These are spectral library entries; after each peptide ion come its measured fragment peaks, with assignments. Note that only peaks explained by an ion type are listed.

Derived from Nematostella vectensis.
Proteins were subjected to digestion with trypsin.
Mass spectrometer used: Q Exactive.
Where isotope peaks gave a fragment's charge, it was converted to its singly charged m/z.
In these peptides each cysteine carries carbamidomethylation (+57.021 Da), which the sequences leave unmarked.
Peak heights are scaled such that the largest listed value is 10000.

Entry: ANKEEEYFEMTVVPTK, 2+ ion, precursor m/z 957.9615
1) 136.08 <104> Y immonium
2) 147.11 <1213> y(1)
3) 171.11 <332> int PT-CO
4) 186.09 <342> b(2)
5) 199.11 <589> int PT
6) 230.15 <294> y(2)-H2O
7) 240.13 <345> int KE-H2O
8) 243.15 <155> int NK
9) 248.16 <983> y(2)
10) 258.14 <240> int KE
11) 296.17 <259> b(3)-H2O
12) 297.15 <583> b(3)-NH3
13) 314.18 <396> b(3)
14) 327.20 <676> y(3)-H2O
15) 345.21 <10000> y(3)
16) 425.21 <721> b(4)-H2O
17) 426.20 <351> b(4)-NH3
18) 440.18 <135> int EYF
19) 443.23 <1273> b(4)
20) 444.28 <1907> y(4)
21) 543.35 <242> y(5)
22) 572.27 <438> b(5)
23) 644.40 <314> y(6)
24) 684.29 <104> b(6)-NH3
25) 701.31 <614> b(6)
26) 775.44 <403> y(7)
27) 846.36 <112> b(7)-H2O
28) 864.37 <357> b(7)
29) 904.49 <451> y(8)
30) 948.96 <124> precursor-H2O++
31) 1011.44 <625> b(8)
32) 1051.54 <1194> y(9)
33) 1140.48 <355> b(9)
34) 1214.61 <745> y(10)
35) 1271.51 <247> b(10)
36) 1343.66 <764> y(11)
37) 1354.56 <369> b(11)-H2O
38) 1372.59 <129> b(11)
39) 1453.64 <430> b(12)-H2O
40) 1471.64 <298> b(12)
41) 1472.69 <1808> y(12)
42) 1553.68 <145> b(13)-NH3
43) 1554.67 <248> b(13)-NH3 M+1
44) 1570.72 <576> b(13)
45) 1601.73 <1263> y(13)
46) 1729.83 <1414> y(14)
Posterior probability: 99%

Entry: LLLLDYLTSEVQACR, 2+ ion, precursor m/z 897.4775
1) 136.08 <1370> Y immonium
2) 175.12 <594> y(1)
3) 199.18 <4670> a(2)
4) 227.18 <8784> b(2)
5) 279.10 <290> int DY
6) 335.15 <432> y(2)
7) 340.26 <4070> b(3)
8) 342.20 <1670> int LLD
9) 392.18 <1349> int LDY
10) 406.19 <1749> y(3)
11) 455.29 <637> int LLLD
12) 505.27 <1260> int LLDY
13) 534.24 <2174> y(4)
14) 633.32 <1512> y(5)
15) 718.85 <403> y(12)-H2O++
16) 762.36 <1820> y(6)
17) 849.39 <4993> y(7)
18) 950.43 <10000> y(8)
19) 1063.52 <5273> y(9)
20) 1226.58 <3115> y(10)
21) 1341.61 <6826> y(11)
22) 1454.69 <4006> y(12)
23) 1567.78 <382> y(13)
Posterior probability: 99%

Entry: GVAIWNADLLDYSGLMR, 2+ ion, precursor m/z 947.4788
1) 136.08 <981> Y immonium
2) 157.10 <2994> b(2)
3) 158.09 <289> y(1)-NH3
4) 159.09 <2577> W immonium
5) 175.12 <4344> y(1)
6) 228.13 <10000> b(3)
7) 301.13 <499> int WN
8) 306.16 <530> y(2)
9) 313.22 <2561> a(4)
10) 341.22 <1634> b(4)
11) 414.21 <1308> int IWN
12) 476.26 <567> y(4)
13) 485.25 <496> int AIWN
14) 527.30 <1588> b(5)
15) 563.30 <1307> y(5)
16) 624.31 <978> b(6)-NH3
17) 641.34 <354> b(6)
18) 695.35 <529> b(7)-NH3
19) 726.36 <6398> y(6)
20) 841.39 <5401> y(7)
21) 954.47 <5533> y(8)
22) 1067.56 <4583> y(9)
23) 1182.57 <6498> y(10)
24) 1253.62 <5765> y(11)
25) 1350.63 <415> y(12)-NH3
26) 1367.66 <9517> y(12)
27) 1553.74 <9818> y(13)
Posterior probability: 99%